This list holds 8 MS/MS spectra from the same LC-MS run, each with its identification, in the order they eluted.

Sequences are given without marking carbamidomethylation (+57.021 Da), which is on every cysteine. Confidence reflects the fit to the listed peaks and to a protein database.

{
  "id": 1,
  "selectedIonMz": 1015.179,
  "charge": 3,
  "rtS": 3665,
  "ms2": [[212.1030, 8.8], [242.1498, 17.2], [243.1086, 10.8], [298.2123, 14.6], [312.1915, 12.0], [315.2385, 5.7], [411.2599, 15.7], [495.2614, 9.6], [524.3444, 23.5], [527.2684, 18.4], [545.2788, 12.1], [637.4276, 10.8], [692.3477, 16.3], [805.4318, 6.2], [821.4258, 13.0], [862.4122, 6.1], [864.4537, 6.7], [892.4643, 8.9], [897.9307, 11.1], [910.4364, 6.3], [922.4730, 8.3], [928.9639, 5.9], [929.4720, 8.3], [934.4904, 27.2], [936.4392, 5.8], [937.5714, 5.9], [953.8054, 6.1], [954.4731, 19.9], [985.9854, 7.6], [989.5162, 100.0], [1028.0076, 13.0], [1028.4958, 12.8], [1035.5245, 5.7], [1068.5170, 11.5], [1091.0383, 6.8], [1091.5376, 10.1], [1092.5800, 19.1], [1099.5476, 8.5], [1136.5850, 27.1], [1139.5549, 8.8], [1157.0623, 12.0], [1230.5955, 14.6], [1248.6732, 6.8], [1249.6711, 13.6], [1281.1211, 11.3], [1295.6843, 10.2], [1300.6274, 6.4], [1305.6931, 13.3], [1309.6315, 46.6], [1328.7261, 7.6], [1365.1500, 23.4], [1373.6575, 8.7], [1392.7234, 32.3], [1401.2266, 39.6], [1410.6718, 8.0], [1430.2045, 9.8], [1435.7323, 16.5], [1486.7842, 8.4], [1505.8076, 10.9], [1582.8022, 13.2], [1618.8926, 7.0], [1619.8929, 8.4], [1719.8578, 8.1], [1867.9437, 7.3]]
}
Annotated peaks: 545.2788: y6, 692.3477: y7, 805.4318: y8, 892.4643: y9, 989.5162: y10, 495.2614: y10 2+, 1136.5850: y11, 1249.6711: y12, 1435.7323: y14, 1582.8022: y15, 1719.8578: y16, 928.9639: y17 2+, 985.9854: y18 2+, 1035.5245: y19 2+, 1099.5476: y20 2+, 1157.0623: y21 2+, 1230.5955: y22 2+, 1281.1211: y23 2+, 1309.6315: y24 2+, 1373.6575: y25 2+, 1430.2045: y26 2+, 953.8054: y26 3+, 298.2123: b3, 897.9307: b16 2+, 954.4731: b17 2+, 1028.0076: b18 2+, 1091.0383: y20-NH3 2+, 1300.6274: y24-H2O 2+, 1365.1500: y25-NH3 2+, 242.1498: internal LQ, 243.1086: internal GGQ, 929.4720: y17 2+ isotope, 1091.5376: y20-NH3 2+ isotope
Sequences that fit: {"ALLQGTFDQVNHHFGELFPSLFGGGQAR": "high, 99%"}
Monoisotopic mass: 3042.5100 Da
Precursor neutral mass: 3042.515 Da

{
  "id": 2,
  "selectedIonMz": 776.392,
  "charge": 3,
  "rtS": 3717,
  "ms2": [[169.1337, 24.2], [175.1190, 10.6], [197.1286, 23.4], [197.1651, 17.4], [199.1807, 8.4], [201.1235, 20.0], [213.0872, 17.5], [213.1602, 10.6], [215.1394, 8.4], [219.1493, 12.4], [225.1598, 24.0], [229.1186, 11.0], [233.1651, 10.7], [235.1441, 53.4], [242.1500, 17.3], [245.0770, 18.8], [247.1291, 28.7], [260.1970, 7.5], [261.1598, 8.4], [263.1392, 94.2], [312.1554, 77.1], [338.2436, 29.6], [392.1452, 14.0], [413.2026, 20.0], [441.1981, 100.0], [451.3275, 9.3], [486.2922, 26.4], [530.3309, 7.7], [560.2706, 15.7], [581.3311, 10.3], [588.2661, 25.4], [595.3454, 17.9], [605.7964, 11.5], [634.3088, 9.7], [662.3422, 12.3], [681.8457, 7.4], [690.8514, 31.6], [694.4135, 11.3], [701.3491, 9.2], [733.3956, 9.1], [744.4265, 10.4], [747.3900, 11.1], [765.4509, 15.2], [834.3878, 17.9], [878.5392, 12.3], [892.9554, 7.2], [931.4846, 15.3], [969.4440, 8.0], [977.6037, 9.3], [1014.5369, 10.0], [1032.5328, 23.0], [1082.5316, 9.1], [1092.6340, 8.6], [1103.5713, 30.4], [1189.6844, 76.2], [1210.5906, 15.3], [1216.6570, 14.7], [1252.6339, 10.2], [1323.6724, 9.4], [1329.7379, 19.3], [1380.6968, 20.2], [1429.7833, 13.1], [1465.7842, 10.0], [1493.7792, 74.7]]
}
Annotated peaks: 247.1291: y2, 834.3878: y7, 242.1500: b2, 1082.5316: b10, 1210.5906: b11, 605.7964: b11 2+, 1323.6724: b12, 662.3422: b12 2+, 1380.6968: b13, 690.8514: b13 2+, 1493.7792: b14, 747.3900: b14 2+, 229.1186: y2-H2O, 312.1554: b3-NH3, 681.8457: b13-H2O 2+, 1429.7833: b14-CH4SO, 1465.7842: a14, 392.1452: internal DEF, 441.1981: internal PVDE, 588.2661: internal PVDEF, 701.3491: internal PVDEFL
Sequences that fit: {"LQSLVEHM[+15.9949]AGQLGIPVDEFLD": "fairly high, 90%"}
Monoisotopic mass: 2326.1515 Da
Precursor neutral mass: 2326.154 Da

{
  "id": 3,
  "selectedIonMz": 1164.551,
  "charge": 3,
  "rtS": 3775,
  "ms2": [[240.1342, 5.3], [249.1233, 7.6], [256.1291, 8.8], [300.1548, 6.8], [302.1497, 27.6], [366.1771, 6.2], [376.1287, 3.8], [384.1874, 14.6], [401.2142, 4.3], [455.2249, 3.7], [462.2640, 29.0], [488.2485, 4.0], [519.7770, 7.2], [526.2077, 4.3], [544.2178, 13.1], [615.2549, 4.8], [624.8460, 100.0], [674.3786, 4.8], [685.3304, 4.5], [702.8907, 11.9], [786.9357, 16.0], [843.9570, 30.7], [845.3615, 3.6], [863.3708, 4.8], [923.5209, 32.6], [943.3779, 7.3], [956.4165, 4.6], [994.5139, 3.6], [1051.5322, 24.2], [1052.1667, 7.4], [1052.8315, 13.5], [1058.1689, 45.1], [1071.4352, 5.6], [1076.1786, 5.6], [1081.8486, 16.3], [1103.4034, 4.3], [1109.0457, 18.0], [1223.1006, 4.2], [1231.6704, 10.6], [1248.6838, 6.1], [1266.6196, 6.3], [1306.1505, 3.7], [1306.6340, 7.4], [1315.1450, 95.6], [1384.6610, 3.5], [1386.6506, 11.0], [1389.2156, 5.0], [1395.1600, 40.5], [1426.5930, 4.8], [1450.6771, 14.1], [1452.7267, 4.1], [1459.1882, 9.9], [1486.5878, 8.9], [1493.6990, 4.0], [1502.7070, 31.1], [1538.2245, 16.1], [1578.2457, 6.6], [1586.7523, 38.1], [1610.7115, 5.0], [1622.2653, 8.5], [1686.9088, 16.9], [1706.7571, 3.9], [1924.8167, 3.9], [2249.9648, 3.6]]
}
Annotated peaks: 923.5209: y8, 462.2640: y8 2+, 519.7770: y9 2+, 1248.6838: y11, 624.8460: y11 2+, 674.3786: y12 2+, 702.8907: y13 2+, 786.9357: y15 2+, 1686.9088: y16, 843.9570: y16 2+, 994.5139: y18 2+, 1051.5322: y19 2+, 1109.0457: y20 2+, 1223.1006: y22 2+, 1266.6196: y23 2+, 1315.1450: y24 2+, 1395.1600: y25 2+, 1459.1882: y26 2+, 1502.7070: y27 2+, 1538.2245: y28 2+, 1586.7523: y29 2+, 1058.1689: y29 3+, 1622.2653: y30 2+, 1081.8486: y30 3+, 249.1233: b2, 488.2485: b5, 863.3708: b8, 1306.6340: y24-NH3 2+, 1386.6506: y25-NH3 2+, 1450.6771: y26-NH3 2+, 1493.6990: y27-H2O 2+, 1578.2457: y29-NH3 2+, 302.1497: b3-H2O, 685.3304: b7-H2O, 845.3615: b8-H2O, 240.1342: internal APA, 256.1291: internal PAS, 300.1548: internal IDA, 376.1287: internal SQC, 384.1874: internal PASQ, 544.2178: internal PASQC
Sequences that fit: {"FTAPASQCPSIDDNWDNPAGVPIDAFIFGGRR": "high, 99%"}
Monoisotopic mass: 3490.6364 Da
Precursor neutral mass: 3490.631 Da

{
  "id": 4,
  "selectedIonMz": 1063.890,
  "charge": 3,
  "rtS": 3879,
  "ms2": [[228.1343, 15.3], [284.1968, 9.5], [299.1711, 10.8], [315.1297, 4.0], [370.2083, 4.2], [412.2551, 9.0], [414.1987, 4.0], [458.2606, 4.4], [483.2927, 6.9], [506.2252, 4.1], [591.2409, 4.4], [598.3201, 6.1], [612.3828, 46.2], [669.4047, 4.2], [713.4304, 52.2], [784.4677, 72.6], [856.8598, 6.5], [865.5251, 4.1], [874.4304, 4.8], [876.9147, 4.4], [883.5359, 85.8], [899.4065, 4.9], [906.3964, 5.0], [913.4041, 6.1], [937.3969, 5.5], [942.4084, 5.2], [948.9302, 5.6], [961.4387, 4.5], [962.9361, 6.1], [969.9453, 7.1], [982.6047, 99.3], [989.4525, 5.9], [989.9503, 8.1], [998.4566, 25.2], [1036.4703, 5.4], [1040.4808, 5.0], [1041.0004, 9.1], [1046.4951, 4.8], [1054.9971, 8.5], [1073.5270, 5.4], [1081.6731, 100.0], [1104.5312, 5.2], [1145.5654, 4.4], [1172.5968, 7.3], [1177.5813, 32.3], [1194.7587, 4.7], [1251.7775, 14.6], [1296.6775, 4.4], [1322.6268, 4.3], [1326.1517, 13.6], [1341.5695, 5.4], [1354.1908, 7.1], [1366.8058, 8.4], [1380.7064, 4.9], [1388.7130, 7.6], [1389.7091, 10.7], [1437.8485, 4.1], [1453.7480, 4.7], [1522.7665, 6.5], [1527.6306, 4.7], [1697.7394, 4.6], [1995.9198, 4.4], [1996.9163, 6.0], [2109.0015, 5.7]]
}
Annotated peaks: 612.3828: y6, 713.4304: y7, 784.4677: y8, 883.5359: y9, 982.6047: y10, 1081.6731: y11, 1194.7587: y12, 1251.7775: y13, 1366.8058: y14, 1437.8485: y15, 1296.6775: y26 2+, 1354.1908: y27 2+, 1389.7091: y28 2+, 1453.7480: y29 2+, 284.1968: b3, 412.2551: b4, 483.2927: b5, 598.3201: b6, 874.4304: b8, 1073.5270: b10, 1172.5968: b11, 1522.7665: b15, 876.9147: b17 2+, 969.9453: b19 2+, 1995.9198: b20, 998.4566: b20 2+, 2109.0015: b21, 1054.9971: b21 2+, 1104.5312: b22 2+, 865.5251: y9-H2O, 961.4387: b19-NH3 2+, 989.4525: b20-H2O 2+, 989.9503: b20-NH3 2+, 228.1343: internal VQ, 299.1711: internal AVQ, 315.1297: internal QAD, 370.2083: internal AVQA, 414.1987: internal VQAD, 1996.9163: b20 isotope
Sequences that fit: {"LAVQADFEQAVAHAADDADGIVVVATPVAGLR": "high, 99%"}
Monoisotopic mass: 3188.6466 Da
Precursor neutral mass: 3188.648 Da

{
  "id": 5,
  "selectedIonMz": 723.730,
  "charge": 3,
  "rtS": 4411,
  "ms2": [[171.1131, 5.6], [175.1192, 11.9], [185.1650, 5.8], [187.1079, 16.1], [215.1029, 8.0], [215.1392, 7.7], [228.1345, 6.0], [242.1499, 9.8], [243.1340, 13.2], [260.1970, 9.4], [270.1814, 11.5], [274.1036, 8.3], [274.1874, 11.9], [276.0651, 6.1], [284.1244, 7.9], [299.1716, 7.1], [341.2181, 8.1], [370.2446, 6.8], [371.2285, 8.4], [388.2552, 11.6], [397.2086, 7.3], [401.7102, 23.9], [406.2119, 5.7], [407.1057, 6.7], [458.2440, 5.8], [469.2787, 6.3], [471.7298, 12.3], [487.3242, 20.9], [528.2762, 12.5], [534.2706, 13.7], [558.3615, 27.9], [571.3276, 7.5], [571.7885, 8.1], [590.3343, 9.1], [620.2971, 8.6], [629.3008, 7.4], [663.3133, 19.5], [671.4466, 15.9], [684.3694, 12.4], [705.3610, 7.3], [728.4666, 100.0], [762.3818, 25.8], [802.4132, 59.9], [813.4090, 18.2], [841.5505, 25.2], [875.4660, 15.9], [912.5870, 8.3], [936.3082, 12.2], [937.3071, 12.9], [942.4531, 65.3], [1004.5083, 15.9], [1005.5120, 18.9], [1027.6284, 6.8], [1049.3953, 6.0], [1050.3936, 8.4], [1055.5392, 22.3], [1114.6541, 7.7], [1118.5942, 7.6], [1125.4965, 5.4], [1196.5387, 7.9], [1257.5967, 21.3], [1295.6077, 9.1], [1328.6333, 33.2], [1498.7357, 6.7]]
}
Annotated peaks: 260.1970: y2, 388.2552: y3, 487.3242: y4, 558.3615: y5, 671.4466: y6, 728.4666: y7, 841.5505: y8, 912.5870: y9, 1114.6541: y11, 215.1029: b2, 684.3694: b6, 813.4090: b7, 942.4531: b8, 471.7298: b8 2+, 1055.5392: b9, 528.2762: b9 2+, 571.7885: b10 2+, 1257.5967: b11, 629.3008: b11 2+, 1328.6333: b12, 1498.7357: b14, 370.2446: y3-H2O, 371.2285: y3-NH3, 620.2971: b11-H2O 2+, 187.1079: a2, 171.1131: internal VA, 215.1392: internal LE-CO, 228.1345: internal VQ, 242.1499: internal QI, 243.1340: internal LE, 274.1036: internal SDA, 299.1716: internal AVQ, 341.2181: internal VQI
Sequences that fit: {"DVARLEEELSDALGLAVQIK": "high, 99%"}
Monoisotopic mass: 2168.1689 Da
Precursor neutral mass: 2168.168 Da

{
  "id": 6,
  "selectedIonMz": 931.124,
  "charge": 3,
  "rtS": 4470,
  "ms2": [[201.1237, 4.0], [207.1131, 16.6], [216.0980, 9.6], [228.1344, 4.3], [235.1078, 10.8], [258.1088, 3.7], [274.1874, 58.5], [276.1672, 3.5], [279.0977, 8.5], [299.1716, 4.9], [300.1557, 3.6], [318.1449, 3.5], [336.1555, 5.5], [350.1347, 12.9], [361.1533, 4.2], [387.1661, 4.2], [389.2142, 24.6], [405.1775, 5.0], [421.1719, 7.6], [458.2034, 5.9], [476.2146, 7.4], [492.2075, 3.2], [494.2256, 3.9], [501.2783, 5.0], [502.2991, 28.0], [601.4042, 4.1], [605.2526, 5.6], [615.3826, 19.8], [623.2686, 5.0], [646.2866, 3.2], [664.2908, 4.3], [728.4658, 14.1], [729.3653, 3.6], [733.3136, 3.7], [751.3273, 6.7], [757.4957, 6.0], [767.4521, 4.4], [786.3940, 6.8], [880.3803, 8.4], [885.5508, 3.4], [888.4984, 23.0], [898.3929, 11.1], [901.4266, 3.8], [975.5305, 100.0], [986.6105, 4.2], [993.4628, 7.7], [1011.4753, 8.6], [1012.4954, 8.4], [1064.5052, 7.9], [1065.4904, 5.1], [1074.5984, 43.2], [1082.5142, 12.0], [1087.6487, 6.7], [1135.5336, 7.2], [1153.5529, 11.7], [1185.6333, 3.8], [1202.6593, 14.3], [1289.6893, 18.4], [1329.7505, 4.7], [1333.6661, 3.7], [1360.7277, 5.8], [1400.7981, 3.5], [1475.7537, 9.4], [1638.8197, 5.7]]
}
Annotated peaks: 274.1874: y2, 389.2142: y3, 502.2991: y4, 615.3826: y5, 728.4658: y6, 888.4984: y7, 975.5305: y8, 1074.5984: y9, 1202.6593: y10, 1289.6893: y11, 1360.7277: y12, 1475.7537: y13, 1638.8197: y14, 235.1078: b2, 336.1555: b3, 494.2256: b5, 623.2686: b6, 751.3273: b7, 898.3929: b8, 1011.4753: b9, 1082.5142: b10, 1153.5529: b11, 1185.6333: y10-NH3, 318.1449: b3-H2O, 405.1775: b4-H2O, 476.2146: b5-H2O, 605.2526: b6-H2O, 733.3136: b7-H2O, 880.3803: b8-H2O, 993.4628: b9-H2O, 1064.5052: b10-H2O, 1065.4904: b10-NH3, 1135.5336: b11-H2O, 207.1131: a2, 216.0980: internal SQ, 228.1344: internal QV, 258.1088: internal EQ, 279.0977: internal YD, 350.1347: internal AYD, 361.1533: internal SCL, 421.1719: internal AAYD
Sequences that fit: {"SFTSAEQFLAAYDASQVSCLILDVR": "high, 99%"}
Monoisotopic mass: 2790.3534 Da
Precursor neutral mass: 2790.350 Da

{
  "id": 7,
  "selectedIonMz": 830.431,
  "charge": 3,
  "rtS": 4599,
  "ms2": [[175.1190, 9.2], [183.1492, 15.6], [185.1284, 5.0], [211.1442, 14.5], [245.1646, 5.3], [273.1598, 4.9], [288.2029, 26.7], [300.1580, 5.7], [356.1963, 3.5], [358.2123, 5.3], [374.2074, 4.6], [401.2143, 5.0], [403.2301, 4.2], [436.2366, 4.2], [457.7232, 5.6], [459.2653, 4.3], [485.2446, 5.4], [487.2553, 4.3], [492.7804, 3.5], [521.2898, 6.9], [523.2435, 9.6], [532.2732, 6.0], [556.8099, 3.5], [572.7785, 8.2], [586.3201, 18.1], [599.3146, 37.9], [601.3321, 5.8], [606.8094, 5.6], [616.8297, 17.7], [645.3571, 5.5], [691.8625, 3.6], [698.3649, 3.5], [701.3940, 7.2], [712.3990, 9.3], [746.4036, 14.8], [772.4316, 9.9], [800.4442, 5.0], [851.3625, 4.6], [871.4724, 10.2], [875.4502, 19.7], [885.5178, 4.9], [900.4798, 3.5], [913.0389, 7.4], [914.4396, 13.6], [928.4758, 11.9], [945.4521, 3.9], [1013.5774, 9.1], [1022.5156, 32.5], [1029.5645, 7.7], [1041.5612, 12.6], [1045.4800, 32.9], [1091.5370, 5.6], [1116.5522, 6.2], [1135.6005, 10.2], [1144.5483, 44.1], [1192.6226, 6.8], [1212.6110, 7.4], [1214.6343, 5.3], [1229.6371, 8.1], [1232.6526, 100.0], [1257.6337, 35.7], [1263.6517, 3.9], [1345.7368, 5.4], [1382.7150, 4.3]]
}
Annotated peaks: 175.1190: y1, 288.2029: y2, 403.2301: y3, 532.2732: y4, 645.3571: y5, 746.4036: y6, 875.4502: y7, 1022.5156: y8, 1135.6005: y9, 1232.6526: y10, 616.8297: y10 2+, 1345.7368: y11, 914.4396: b8, 457.7232: b8 2+, 1045.4800: b9, 523.2435: b9 2+, 1144.5483: b10, 572.7785: b10 2+, 1257.6337: b11, 1214.6343: y10-H2O, 900.4798: y15-H2O 2+, 1116.5522: a10, 1229.6371: a11, 183.1492: internal IP-CO, 211.1442: internal IP, 358.2123: internal PLF, 487.2553: internal PLFE, 698.3649: internal PARMEL
Sequences that fit: {"TDPARMELMVIPLFETIEDLR": "high, 99%"}
Monoisotopic mass: 2488.2706 Da
Precursor neutral mass: 2488.271 Da

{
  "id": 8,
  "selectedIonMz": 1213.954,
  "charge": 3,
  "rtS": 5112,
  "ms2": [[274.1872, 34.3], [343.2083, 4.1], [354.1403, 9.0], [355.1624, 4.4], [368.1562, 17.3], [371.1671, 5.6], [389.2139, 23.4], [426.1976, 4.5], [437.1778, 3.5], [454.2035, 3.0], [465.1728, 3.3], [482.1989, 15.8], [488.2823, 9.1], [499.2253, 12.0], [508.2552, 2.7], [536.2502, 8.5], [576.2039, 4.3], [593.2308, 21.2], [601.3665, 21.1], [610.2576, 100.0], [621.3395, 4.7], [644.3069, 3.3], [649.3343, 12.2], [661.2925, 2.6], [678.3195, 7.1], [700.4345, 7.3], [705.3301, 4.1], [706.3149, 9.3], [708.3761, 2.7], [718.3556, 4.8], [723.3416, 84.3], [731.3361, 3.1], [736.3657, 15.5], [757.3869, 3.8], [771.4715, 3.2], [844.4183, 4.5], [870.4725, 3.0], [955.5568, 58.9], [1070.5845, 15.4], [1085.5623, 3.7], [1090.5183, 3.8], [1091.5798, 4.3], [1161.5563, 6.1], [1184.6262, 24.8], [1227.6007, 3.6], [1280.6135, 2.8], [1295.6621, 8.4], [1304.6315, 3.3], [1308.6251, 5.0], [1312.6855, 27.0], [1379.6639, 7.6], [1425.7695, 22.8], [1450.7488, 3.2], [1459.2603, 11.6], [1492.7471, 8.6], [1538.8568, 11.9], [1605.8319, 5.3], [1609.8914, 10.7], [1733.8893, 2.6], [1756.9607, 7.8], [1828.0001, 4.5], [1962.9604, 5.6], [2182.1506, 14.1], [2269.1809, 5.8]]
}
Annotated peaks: 274.1872: y2, 389.2139: y3, 488.2823: y4, 601.3665: y5, 700.4345: y6, 771.4715: y7, 955.5568: y9, 1070.5845: y10, 1184.6262: y11, 1312.6855: y12, 1425.7695: y13, 1538.8568: y14, 1609.8914: y15, 1756.9607: y16, 1828.0001: y17, 2182.1506: y20, 1091.5798: y20 2+, 2269.1809: y21, 1459.2603: y27 2+, 368.1562: b3, 482.1989: b4, 610.2576: b5, 723.3416: b6, 1295.6621: y12-NH3, 870.4725: y16-NH3 2+, 1450.7488: y27-NH3 2+, 465.1728: b4-NH3, 593.2308: b5-NH3, 705.3301: b6-H2O, 706.3149: b6-NH3, 454.2035: a4, 355.1624: internal PQE, 371.1671: internal QQN, 426.1976: internal PQEA, 499.2253: internal QQNQ, 536.2502: internal PYFGA, 644.3069: internal PQEAFA, 649.3343: internal PYFGAL
Sequences that fit: {"[-17.0265]-QQQNQLPYFGALSPQEAFALLQNDPSAVLVDVR": "high, 99%"}
Monoisotopic mass: 3638.8369 Da
Precursor neutral mass: 3638.840 Da

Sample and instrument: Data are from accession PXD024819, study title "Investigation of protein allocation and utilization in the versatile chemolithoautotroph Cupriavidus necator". Organism of origin: Cupriavidus necator H16. Conditions of this sample: strain: H16 (DSM 428); genome: GCA_000009285.2; material: whole cells; setting: chemostat steady state; medium: minimal medium, ammonium limitation (fructose carbon source); dilution rate: 0.25 per hour. The protein sample was treated with trypsin for digestion. Instrument: Q Exactive HF (fragmentation by HCD).